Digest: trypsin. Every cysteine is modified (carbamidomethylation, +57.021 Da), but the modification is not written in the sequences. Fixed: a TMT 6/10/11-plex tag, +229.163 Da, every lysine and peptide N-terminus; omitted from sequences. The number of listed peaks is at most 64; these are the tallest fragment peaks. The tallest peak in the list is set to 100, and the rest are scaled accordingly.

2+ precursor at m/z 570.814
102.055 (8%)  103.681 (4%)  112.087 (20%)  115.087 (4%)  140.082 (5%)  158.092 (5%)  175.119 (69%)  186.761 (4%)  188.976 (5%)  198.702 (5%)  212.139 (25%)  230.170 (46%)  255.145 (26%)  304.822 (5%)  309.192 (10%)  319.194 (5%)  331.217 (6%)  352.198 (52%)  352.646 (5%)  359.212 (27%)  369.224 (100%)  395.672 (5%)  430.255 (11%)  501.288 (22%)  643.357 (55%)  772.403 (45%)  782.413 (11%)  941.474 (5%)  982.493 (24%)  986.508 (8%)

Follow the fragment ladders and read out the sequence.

The precursor is at m/z 570.814, its charge is 2+, and its neutral mass is 1139.613 Da.

Beginning at water plus a proton (19.018), read the y ions from the C-terminus:
y1 175.119: +156.101 = R
y3 369.224: +194.105 = possibly P + P
y? 782.413: +413.189 = a gap of unknown composition
Interval from the last y ion to the full peptide (MH+): 358.21 = E with the terminal +229.16

b ladder from the N-terminus, baseline proton = 1.007:
b1 359.212: +358.205 = E with the terminal +229.16
b2 430.255: +71.043 = A
b3 501.288: +71.033 = A
b5 643.357: +142.069 = possibly A + A
b6 772.403: +129.046 = E
Beyond the last b ion, up to the whole peptide (MH+, less water): 350.21 = a gap of unknown composition

Together the steps give EAA{142.069}E{194.105}R, with each open stretch written as its mass.

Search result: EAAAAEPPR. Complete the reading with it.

The gap of 142.069 is AA, calculated 142.074.
The gap of 194.105 is PP, calculated 194.106.
Its calculated mass is 1139.614 Da, and the precursor gives 1139.613.

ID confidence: almost certain
Fragment matches: 102.055: imm E | 112.087: imm R-NH3 | 158.092: y1-NH3+ | 175.119: y1+ | 230.170: whole tag | 255.145: y2-NH3+ | 331.217: a1+ | 352.198: y3-NH3+ | 359.212: b1+ | 369.224: y3+ | 430.255: b2+ | 501.288: b3+ | 643.357: b5+ | 772.403: b6+ | 782.413: y8+